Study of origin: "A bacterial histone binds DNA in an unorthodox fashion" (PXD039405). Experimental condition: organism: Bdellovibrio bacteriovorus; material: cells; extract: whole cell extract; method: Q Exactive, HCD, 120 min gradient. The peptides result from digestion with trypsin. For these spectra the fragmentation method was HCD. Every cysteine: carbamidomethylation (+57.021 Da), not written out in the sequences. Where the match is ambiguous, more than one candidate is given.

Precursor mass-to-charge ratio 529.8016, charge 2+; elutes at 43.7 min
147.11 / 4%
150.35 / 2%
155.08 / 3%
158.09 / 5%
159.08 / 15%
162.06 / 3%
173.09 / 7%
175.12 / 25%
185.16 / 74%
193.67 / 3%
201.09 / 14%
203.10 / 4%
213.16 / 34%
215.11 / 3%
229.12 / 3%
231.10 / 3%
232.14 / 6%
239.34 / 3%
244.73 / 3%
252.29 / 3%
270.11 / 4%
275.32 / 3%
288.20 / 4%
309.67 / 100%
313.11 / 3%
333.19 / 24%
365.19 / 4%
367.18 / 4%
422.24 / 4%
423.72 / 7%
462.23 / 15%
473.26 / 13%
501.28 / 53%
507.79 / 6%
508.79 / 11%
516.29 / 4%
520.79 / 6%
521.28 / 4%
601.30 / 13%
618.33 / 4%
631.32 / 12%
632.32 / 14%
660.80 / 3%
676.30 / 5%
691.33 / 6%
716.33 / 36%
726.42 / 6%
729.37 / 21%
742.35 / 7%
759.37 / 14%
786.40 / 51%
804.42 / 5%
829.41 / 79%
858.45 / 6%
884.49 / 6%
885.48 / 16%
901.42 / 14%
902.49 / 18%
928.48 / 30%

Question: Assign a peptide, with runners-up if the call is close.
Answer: IVIDRETGR
Confidence: 99%
Alternatives: none

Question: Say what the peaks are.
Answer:
309.67	y(5)^2+
829.41	y(7)-NH3
185.16	a(2)
716.33	y(6)-NH3
213.16	b(2)
928.48	y(8)-NH3
175.12	y(1)
333.19	y(3)
462.23	y(4)
159.08	int TG
601.30	y(5)-NH3
473.26	y(8)^2+
423.72	y(7)^2+
520.79	precursor-H2O^2+
884.49	b(8)
726.42	b(6)
232.14	y(2)
158.09	y(1)-NH3
367.18	y(6)^2+
618.33	y(5)
203.10	int ET-CO
215.11	y(2)-NH3
229.12	int ID
231.10	int ET

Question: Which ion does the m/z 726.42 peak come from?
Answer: m/z 726.42 is identified as b(6), representing the first 6 residues (IVIDRE), charge 1+.